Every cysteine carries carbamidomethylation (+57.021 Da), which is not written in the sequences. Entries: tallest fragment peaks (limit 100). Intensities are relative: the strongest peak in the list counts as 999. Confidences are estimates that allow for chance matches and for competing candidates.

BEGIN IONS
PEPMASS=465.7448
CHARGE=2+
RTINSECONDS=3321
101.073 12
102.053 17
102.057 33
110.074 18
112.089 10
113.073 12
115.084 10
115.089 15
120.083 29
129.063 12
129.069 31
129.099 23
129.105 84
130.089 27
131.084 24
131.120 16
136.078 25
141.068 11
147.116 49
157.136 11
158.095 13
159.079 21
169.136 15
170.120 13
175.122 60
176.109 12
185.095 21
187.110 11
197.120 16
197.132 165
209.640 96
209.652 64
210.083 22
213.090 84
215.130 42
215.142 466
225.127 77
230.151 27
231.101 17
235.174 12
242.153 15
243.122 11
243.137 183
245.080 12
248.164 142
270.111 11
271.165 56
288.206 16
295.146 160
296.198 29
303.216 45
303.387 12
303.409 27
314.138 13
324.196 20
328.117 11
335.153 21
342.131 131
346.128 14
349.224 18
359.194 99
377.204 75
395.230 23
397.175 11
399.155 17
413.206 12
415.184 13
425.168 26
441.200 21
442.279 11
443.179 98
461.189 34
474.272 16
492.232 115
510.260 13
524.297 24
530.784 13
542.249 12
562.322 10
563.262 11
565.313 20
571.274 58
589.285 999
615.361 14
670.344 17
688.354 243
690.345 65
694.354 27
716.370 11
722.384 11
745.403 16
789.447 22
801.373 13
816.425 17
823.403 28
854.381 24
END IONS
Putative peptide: EIVPDETK 0.99
Modifications: none | Calculated mass: 929.4706 Da | Precursor error: +4.8 ppm | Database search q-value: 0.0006 | Peptide ends: one end was not made by the enzyme
Fragment assignments:
* 102.05 = a1+
* 130.09 = y1-NH3+
* 147.12 = y1+
* 215.14 = a2+
* 225.13 = b2-H2O+
* 230.15 = y2-H2O+
* 243.14 = b2+
* 245.08 = int DE
* 248.16 = y2+
* 295.15 = y5++
* 324.20 = b3-H2O+
* 328.12 = int DET-H2O
* 342.13 = int PDE
* 346.13 = int DET
* 359.19 = y3-H2O+
* 377.20 = y3+
* 441.20 = int VPDE
* 443.18 = int PDET
* 492.23 = y4+
* 571.27 = y5-H2O+
* 589.29 = y5+
* 670.34 = y6-H2O+
* 688.35 = y6+

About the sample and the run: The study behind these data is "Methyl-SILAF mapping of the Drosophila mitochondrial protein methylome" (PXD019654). Organism(s): Drosophila melanogaster. Proteins were cut into peptides with trypsin. MS/MS fragmentation: HCD.